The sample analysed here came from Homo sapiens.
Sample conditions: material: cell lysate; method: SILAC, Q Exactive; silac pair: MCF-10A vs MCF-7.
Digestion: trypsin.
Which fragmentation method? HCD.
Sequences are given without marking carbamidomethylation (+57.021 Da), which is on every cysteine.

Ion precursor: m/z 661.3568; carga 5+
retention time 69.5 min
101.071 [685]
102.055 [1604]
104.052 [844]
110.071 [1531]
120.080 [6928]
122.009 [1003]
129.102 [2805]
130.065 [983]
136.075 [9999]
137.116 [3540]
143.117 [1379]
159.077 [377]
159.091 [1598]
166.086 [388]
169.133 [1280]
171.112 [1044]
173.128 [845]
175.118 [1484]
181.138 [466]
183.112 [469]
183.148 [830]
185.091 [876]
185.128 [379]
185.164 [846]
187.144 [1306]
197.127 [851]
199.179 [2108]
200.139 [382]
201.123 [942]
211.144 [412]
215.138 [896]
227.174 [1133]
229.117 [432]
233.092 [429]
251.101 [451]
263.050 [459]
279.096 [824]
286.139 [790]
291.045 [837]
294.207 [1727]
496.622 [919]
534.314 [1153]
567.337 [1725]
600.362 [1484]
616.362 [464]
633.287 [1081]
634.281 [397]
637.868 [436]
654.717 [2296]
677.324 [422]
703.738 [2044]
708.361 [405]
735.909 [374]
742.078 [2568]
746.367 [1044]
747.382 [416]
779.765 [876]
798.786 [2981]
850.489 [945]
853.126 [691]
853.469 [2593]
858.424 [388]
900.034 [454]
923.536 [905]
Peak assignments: {"175.12": "y1", "294.21": "y4²⁺", "637.87": "y11²⁺", "496.62": "y13³⁺", "534.31": "y14³⁺", "850.49": "y15²⁺", "567.34": "y15³⁺", "900.03": "y16²⁺", "600.36": "y16³⁺", "654.72": "y17³⁺", "703.74": "y18³⁺", "742.08": "y19³⁺", "779.77": "y20³⁺", "798.79": "y21³⁺", "853.13": "y22³⁺", "279.10": "b2", "633.29": "b6", "746.37": "b7", "735.91": "y13-NH3²⁺", "251.10": "a2", "143.12": "int IG-CO", "171.11": "int IG", "173.13": "int SI-CO", "183.11": "int SI-H2O", "185.09": "int PS", "185.13": "int IA", "201.12": "int SI", "229.12": "int LD", "286.14": "int GLD", "120.08": "Imm-F", "136.08": "Imm-Y"}
Match: YDPSIGIYGLDFYVVLGRPGFSIADKKRR (very strong, 99%)
Explained intensity: 60% | Bond coverage: 15 of 28 | Protein match: Large ribosomal subunit protein uL5 (RPL11, P62913) | Position in protein: 119-147 | Precursor neutral mass: 3301.748 Da | Order not fixed by the main ion series: Y1-D2, P3-G6, G17-R18, P19-D25, K26-R28